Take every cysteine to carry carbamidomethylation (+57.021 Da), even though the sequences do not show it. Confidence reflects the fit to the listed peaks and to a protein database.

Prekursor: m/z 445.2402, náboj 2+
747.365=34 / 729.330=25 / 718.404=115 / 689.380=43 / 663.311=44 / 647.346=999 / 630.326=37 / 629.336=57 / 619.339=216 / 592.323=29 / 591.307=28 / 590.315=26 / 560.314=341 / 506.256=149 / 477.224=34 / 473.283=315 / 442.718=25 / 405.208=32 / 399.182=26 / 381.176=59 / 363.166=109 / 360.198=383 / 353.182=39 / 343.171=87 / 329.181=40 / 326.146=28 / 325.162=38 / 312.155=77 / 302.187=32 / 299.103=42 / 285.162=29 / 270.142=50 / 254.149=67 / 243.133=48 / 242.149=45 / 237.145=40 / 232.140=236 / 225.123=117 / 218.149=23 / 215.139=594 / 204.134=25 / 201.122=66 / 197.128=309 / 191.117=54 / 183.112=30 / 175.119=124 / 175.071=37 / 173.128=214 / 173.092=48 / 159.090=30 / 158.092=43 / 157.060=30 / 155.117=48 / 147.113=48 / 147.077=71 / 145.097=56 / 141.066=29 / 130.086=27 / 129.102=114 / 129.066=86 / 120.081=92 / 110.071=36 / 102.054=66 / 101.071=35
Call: ELSSLQGR 99%
Mods: none | Theoretical neutral mass: 888.4665 Da | Mass error: -0.7 ppm | Share of listed intensity explained: 64% | Bonds covered: 6 of 7 | Observed mass: 888.466 Da | Order taken from the database: E1-L2
Ion assignments: 101.071 (imm(Q)); 102.054 (a1); 147.077 (int(SS-CO)); 157.060 (int(SS-H2O)); 158.092 (y1-NH3); 173.128 (int(LS-CO)); 175.071 (int(SS)); 175.119 (y1); 183.112 (int(LS-H2O)); 201.122 (int(LS)); 215.139 (a2); 225.123 (b2-H2O); 232.140 (y2); 237.145 (y4(2+)); 242.149 (int(LQ)); 243.133 (b2); 312.155 (b3-H2O); 329.181 (int(SLQ)); 343.171 (y3-NH3); 360.198 (y3); 399.182 (b4-H2O); 473.283 (y4); 560.314 (y5); 629.336 (y6-H2O); 647.346 (y6)

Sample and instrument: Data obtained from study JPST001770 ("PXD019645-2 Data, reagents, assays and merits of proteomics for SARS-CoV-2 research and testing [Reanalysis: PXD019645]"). Protease for the digest: trypsin. These spectra were measured on Orbitrap Fusion Lumos.